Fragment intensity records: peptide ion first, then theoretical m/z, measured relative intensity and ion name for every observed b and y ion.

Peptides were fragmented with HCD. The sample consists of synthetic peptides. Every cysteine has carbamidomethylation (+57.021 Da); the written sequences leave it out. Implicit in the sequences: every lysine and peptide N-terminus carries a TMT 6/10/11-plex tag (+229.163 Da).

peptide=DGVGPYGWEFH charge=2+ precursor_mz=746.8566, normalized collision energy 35
156.077  100.00 (y1); 303.145  32.01 (y2); 345.197  10.00 (b1); 402.219  8.00 (b2);
432.188  5.00 (y3); 501.287  20.00 (b3); 558.308  23.00 (b4); 618.267  2.00 (y4);
655.361  3.00 (b5); 675.289  2.00 (y5); 818.425  11.00 (b6); 875.446  25.00 (b7);
992.426  1.00 (y8); 1061.525  10.00 (b8); 1190.568  14.00 (b9); 1337.636  3.00 (b10)

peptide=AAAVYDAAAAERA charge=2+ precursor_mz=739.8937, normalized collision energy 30
246.156  20.00 (y2); 301.207  37.99 (b1); 372.244  33.01 (b2); 375.199  3.00 (y3);
443.282  39.99 (b3); 446.236  29.00 (y4); 517.273  16.00 (y5); 542.350  37.01 (b4);
588.310  10.00 (y6); 659.347  100.00 (y7); 695.370  27.00 (b12^2+); 705.413  12.00 (b5);
774.374  11.00 (y8); 820.440  70.02 (b6); 891.477  10.00 (b7); 937.437  22.00 (y9);
962.514  12.00 (b8); 1033.552  10.00 (b9); 1036.506  14.00 (y10); 1104.589  4.00 (b10);
1107.543  16.00 (y11); 1178.580  21.00 (y12); 1233.631  6.00 (b11)

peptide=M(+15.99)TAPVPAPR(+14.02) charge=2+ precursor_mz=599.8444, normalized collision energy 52
189.135  81.01 (y1); 227.642  2.00 (y4^2+); 286.187  46.00 (y2); 357.224  5.00 (y3);
377.206  13.00 (b1); 454.277  56.01 (y4); 478.253  23.00 (b2); 549.290  30.00 (b3);
553.346  4.00 (y5); 646.343  3.00 (b4); 650.398  24.00 (y6); 721.436  100.00 (y7);
745.412  5.00 (b5); 822.483  18.01 (y8)

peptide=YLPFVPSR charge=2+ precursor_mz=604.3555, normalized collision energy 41
175.119  68.99 (y1); 262.151  7.00 (y2); 351.700  1.00 (y6^2+); 359.204  38.99 (y3);
393.234  100.00 (b1); 458.272  12.00 (y4); 506.318  97.02 (b2); 605.341  9.00 (y5);
702.393  58.98 (y6); 750.439  49.00 (b4); 815.477  18.99 (y7); 849.507  12.00 (b5)

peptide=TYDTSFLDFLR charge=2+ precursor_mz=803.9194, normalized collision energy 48
175.119  100.00 (y1); 288.203  13.00 (y2); 331.218  32.01 (b1); 435.271  73.00 (y3);
494.281  11.00 (b2); 550.298  5.00 (y4); 609.308  49.00 (b3); 663.382  2.00 (y5);
710.356  15.00 (b4); 797.388  23.00 (b5); 810.451  2.00 (y6); 897.483  3.00 (y7);
944.456  8.00 (b6); 998.531  7.00 (y8); 1057.540  1.00 (b7); 1113.557  1.00 (y9);
1172.567  6.00 (b8)

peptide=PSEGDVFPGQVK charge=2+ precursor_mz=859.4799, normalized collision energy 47
376.276  34.01 (y1); 414.255  12.00 (b2); 475.344  11.00 (y2); 543.298  11.00 (b3);
600.319  7.00 (b4); 603.403  3.00 (y3); 660.424  4.00 (y4); 715.346  100.00 (b5);
757.477  16.00 (y5); 814.414  13.00 (b6); 904.545  2.00 (y6); 961.483  4.00 (b7)

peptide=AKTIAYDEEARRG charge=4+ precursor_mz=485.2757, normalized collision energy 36
194.624  1.00 (y3^2+); 230.143  52.00 (y4^2+); 232.140  4.00 (y2); 294.664  29.00 (y5^2+);
301.207  2.00 (b1); 329.736  5.00 (b2^2+); 359.186  100.00 (y6^2+); 380.260  18.01 (b3^2+);
416.699  3.00 (y7^2+); 436.802  32.01 (b4^2+); 472.321  52.98 (b5^2+); 498.231  2.00 (y8^2+);
533.749  7.00 (y9^2+); 546.632  2.00 (y12^3+); 553.852  18.01 (b6^2+); 569.654  2.00 (b11^3+);
588.321  5.00 (y5); 590.291  4.00 (y10^2+); 611.366  100.00 (b7^2+); 640.815  7.00 (y11^2+);
675.887  20.00 (b8^2+); 740.408  10.00 (b9^2+)

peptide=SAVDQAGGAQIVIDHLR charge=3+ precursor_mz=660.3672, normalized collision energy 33
175.119  13.00 (y1); 213.135  1.00 (y3^2+); 270.648  2.00 (y4^2+); 288.203  6.00 (y2);
317.202  2.00 (b1); 327.190  5.00 (y5^2+); 376.724  9.00 (y6^2+); 388.239  11.00 (b2);
425.262  42.99 (y3); 433.266  6.00 (y7^2+); 487.308  35.01 (b3); 497.296  5.00 (y8^2+);
532.814  3.00 (y9^2+); 540.289  28.00 (y4); 561.325  5.00 (y10^2+); 589.836  7.00 (y11^2+);
602.335  48.00 (b4); 625.354  3.00 (y12^2+); 653.373  56.98 (y5); 730.393  52.00 (b5);
746.897  1.00 (y14^2+); 752.441  100.00 (y6); 801.430  33.01 (b6); 846.449  2.00 (b15^2+);
858.452  22.00 (b7); 865.525  60.01 (y7); 902.991  2.00 (b16^2+); 915.473  32.01 (b8);
986.510  30.00 (b9); 993.584  31.01 (y8); 1064.621  7.00 (y9); 1114.569  24.00 (b10);
1121.643  9.00 (y10); 1178.664  18.01 (y11); 1227.653  3.00 (b11); 1249.701  5.00 (y12);
1554.833  1.00 (b14)

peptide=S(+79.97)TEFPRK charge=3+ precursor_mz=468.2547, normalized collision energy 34
315.218  25.00 (y3^2+); 376.276  52.00 (y1); 388.753  100.00 (y4^2+); 397.169  7.00 (b1);
453.274  7.00 (y5^2+); 503.798  20.00 (y6^2+); 627.259  18.99 (b3); 774.327  8.00 (b4)

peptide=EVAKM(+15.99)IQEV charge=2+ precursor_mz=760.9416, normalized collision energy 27
359.213  18.01 (b1); 375.187  4.00 (y3); 443.792  8.00 (b4^2+); 458.281  12.00 (b2);
517.309  15.00 (b5^2+); 529.318  10.00 (b3); 573.852  32.01 (b6^2+); 637.881  66.02 (b7^2+);
702.402  100.00 (b8^2+); 886.576  5.00 (b4); 992.565  4.00 (y6); 1063.602  7.00 (y7);
1146.696  5.00 (b6); 1162.670  9.00 (y8)

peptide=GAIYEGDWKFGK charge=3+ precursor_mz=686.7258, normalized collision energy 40
120.081  2.00 (F immonium); 287.192  34.01 (b1); 358.229  96.00 (b2); 376.276  23.00 (y1);
433.297  52.00 (y2); 469.315  12.00 (y4^2+); 471.313  70.02 (b3); 562.355  93.02 (y5^2+);
580.366  74.02 (y3); 619.869  4.00 (y6^2+); 634.376  35.01 (b4); 648.379  16.00 (y7^2+);
712.901  6.00 (y8^2+); 739.906  14.00 (b9^2+); 763.419  34.01 (b5); 794.432  18.01 (y9^2+);
813.440  6.00 (b10^2+); 820.440  12.00 (b6); 841.951  3.00 (b11^2+); 850.974  12.00 (y10^2+);
886.493  3.00 (y11^2+); 935.467  100.00 (b7); 1121.547  14.00 (b8); 1123.703  8.00 (y5);
1238.730  2.00 (y6); 1295.751  9.00 (y7); 1424.794  6.00 (y8); 1587.857  5.00 (y9)

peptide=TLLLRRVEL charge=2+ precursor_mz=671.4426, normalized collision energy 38
132.102  3.00 (y1); 331.218  20.00 (b1); 413.789  5.00 (b5^2+); 444.302  20.00 (b2);
491.840  38.99 (b6^2+); 506.337  5.00 (y8^2+); 516.314  27.00 (y4); 541.374  11.00 (b7^2+);
557.386  29.00 (b3); 605.895  100.00 (b8^2+); 670.470  23.00 (b4); 785.499  7.00 (y6);
826.571  9.00 (b5); 898.583  4.00 (y7); 1011.667  8.00 (y8)

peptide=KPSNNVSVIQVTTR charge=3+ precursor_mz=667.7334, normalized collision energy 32
175.119  33.33 (y1); 294.218  55.57 (b1^2+); 386.260  11.11 (b3^2+); 443.282  22.22 (b4^2+);
476.283  11.11 (y4); 500.303  100.00 (b5^2+); 549.837  88.87 (b6^2+); 587.428  33.33 (b1);
593.353  66.65 (b7^2+); 604.341  22.22 (y5); 642.887  66.65 (b8^2+); 699.429  44.43 (b9^2+);
707.886  11.11 (y13^2+); 717.425  44.43 (y6); 763.459  55.57 (b10^2+); 812.993  11.11 (b11^2+);
816.494  22.22 (y7); 903.526  100.00 (y8); 1002.594  22.22 (y9); 1414.765  33.33 (y13)